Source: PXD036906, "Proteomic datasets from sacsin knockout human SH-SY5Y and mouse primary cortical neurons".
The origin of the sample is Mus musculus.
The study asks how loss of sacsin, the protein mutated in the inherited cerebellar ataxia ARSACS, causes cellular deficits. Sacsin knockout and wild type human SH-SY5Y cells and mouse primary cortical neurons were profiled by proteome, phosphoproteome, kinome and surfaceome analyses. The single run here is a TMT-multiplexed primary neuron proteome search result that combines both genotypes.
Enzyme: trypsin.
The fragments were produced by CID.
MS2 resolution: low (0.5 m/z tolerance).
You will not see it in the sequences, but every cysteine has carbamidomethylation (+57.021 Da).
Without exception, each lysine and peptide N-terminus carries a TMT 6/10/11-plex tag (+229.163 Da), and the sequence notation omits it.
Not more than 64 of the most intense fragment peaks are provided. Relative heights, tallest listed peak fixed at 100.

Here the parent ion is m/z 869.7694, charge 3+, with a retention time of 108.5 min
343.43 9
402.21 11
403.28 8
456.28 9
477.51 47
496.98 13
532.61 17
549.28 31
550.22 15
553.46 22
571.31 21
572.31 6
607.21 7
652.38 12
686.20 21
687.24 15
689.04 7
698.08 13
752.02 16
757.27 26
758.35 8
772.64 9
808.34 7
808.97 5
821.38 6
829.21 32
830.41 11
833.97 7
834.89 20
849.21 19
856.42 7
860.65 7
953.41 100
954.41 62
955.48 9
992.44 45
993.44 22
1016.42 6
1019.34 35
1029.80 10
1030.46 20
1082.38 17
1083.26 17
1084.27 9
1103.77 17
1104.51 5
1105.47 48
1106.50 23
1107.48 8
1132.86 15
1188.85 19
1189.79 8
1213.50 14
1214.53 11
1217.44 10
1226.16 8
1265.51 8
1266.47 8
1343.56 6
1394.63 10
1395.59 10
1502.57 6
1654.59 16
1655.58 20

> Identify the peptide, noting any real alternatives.
IIDGGSGYLCEMEPVAHFGLGR - 99%

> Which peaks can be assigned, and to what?
y_4	402.21
y_5	549.28
y_6	686.20
y_7	757.27
y_8	856.42
y_9	953.41
y_9(2+)	477.51
y_10	1082.38
y_11	1213.50
y_11(2+)	607.21
y_13	1502.57
y_13(2+)	752.02
y_14(2+)	808.34
y_19(2+)	1019.34
y_21(2+)	1132.86
b_2	456.28
b_3	571.31
b_7	829.21
b_8	992.44
b_9	1105.47
b_10	1265.51
b_11	1394.63
b_11(2+)	698.08
b_13	1654.59
b_17(2+)	1030.46
b_18(2+)	1103.77
b_20(2+)	1188.85
b_21(2+)	1217.44
y_5 iso1	550.22
b_3 iso1	572.31
y_7 iso1	758.35
b_7 iso1	830.41
y_9 iso1	954.41
b_8 iso1	993.44
b_9 iso1	1106.50
y_11 iso1	1214.53
b_10 iso1	1266.47
b_11 iso1	1395.59
b_13 iso1	1655.58